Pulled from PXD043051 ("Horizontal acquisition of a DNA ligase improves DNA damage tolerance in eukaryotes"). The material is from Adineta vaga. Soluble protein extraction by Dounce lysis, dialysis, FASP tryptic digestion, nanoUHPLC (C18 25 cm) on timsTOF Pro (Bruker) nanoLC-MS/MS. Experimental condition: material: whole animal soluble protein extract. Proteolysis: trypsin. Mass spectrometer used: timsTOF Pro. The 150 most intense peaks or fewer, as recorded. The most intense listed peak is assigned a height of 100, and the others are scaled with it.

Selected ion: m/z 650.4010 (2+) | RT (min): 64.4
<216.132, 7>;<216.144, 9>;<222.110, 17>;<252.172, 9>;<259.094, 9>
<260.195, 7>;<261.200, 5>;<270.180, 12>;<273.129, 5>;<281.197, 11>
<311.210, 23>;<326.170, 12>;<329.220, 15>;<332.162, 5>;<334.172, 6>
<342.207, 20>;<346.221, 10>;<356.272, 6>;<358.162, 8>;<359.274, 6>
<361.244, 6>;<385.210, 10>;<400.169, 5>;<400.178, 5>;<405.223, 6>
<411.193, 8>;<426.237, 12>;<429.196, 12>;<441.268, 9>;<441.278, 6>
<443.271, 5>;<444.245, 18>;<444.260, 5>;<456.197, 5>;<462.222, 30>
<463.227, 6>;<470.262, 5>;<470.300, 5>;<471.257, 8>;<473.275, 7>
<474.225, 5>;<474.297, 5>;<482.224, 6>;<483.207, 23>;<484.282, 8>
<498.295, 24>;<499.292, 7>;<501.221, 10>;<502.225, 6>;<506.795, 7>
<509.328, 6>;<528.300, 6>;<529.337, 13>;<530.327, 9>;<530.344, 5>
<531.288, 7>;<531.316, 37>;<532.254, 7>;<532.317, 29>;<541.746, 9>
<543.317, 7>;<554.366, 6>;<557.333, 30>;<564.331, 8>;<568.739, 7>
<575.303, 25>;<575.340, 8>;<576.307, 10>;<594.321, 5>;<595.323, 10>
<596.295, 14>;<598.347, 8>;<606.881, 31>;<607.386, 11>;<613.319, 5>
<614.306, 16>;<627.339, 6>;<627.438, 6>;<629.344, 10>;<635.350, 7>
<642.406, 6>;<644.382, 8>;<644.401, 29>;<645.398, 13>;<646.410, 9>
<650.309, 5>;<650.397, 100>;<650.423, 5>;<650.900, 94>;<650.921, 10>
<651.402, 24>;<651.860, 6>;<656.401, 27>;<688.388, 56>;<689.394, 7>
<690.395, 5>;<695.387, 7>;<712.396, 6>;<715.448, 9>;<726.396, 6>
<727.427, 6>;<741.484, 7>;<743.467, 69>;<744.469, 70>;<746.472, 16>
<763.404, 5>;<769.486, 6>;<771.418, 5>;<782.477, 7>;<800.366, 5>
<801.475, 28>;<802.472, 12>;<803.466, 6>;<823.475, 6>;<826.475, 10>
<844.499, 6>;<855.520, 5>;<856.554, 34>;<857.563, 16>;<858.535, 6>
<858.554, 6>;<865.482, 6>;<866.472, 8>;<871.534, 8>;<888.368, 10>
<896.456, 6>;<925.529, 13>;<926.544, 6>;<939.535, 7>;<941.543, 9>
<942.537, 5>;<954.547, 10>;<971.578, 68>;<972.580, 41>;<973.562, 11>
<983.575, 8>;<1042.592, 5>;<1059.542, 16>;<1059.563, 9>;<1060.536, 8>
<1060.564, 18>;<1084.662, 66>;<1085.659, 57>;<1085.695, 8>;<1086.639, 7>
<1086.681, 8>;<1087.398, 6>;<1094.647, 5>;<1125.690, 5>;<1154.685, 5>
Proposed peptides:
1. SKLDIVIGDVLK, very strong, 99%
Modified residues: none
Molecular formula: C59H106N14O18
Intensity explained: 44%
Order taken from the database: L11-K12
Ions assigned: 650.397 is p^2; 650.900 is p^2+i; 743.467 is y7; 971.578 is y9; 1084.662 is y10; 1085.659 is y10+i; 972.580 is y9+i; 531.316 is y5; 856.554 is y8; 606.881 is y11^2; 557.333 is b5; 644.401 is y6; 656.401 is b6; 651.402 is p^2+2i; 311.210 is b3-18; 444.245 is b4; 857.563 is y8+i; 329.220 is b3; 529.337 is a5; 270.180 is internal VIG; 426.237 is b4-18; 607.386 is y11^2+i; 385.210 is internal VIGD; 954.547 is y9-17; 941.543 is b9; 216.132 is b2; 260.195 is y2; 359.274 is y3; 769.486 is b7; 470.300 is internal KLDI; 474.297 is y4; 530.344 is a5+i
Probably mixed in: ELEEILLDEAK, 2+, precursor 651.35. Ions: 462.222 is y4; 501.221 is b4; 575.303 is y5; 614.306 is b5; 688.388 is y6; 801.475 is y7; 1059.563 is y9